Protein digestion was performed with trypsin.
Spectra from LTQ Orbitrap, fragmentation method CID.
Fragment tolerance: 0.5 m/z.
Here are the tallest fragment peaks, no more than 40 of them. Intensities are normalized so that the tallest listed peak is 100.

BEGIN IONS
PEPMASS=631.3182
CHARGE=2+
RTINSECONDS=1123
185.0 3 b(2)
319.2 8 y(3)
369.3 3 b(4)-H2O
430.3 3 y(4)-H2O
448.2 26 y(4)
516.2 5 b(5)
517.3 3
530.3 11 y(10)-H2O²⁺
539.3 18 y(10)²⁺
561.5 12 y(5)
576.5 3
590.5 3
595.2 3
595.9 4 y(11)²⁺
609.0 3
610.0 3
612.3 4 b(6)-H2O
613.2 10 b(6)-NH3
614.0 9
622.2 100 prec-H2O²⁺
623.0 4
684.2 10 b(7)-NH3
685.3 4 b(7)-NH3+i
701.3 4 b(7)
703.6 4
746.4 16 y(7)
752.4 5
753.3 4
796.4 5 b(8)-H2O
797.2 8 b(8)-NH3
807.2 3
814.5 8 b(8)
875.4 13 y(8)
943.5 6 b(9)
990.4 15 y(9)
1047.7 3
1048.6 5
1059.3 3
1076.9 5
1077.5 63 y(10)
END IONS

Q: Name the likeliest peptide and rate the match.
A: ALSDENAIETAK, 0.99

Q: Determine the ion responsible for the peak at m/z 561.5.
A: The peak at m/z 561.5 is the ion y(5), which here means the last 5 residues (IETAK), charge 1+.

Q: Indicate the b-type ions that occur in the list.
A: b2, b5, b7, b8 and b9.